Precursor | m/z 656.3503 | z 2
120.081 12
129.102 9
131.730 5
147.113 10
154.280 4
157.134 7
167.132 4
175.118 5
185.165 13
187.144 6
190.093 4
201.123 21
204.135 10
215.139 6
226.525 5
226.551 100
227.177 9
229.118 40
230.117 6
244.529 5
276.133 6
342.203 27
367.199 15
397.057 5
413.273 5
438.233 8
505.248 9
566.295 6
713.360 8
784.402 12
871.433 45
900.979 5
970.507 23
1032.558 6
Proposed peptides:
1. LDLVSAFQAYGK [firm]
PTMs: none; Chemical formula: C61H94N14O18; Calculated mass: 1310.6871 Da; Mass error: -0.8 ppm; Share of listed intensity explained: 55%; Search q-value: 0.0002; Precursor neutral mass: 1310.686 Da; Residues whose order the peaks leave open: L1-D2
Peak annotations:
120.081,F immonium
129.102,y1-H2O
147.113,y1
201.123,a2
204.135,y2
229.118,b2
276.133,internal FQ
342.203,b3
367.199,y3
438.233,y4
566.295,y5
713.360,y6
784.402,y7
871.433,y8
970.507,y9

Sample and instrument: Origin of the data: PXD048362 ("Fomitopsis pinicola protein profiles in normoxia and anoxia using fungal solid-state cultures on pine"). The sample was sourced from Fomitopsis pinicola. Proteins were cut into peptides with trypsin. The mass spectrometer used for acquisition was Orbitrap Exploris 480.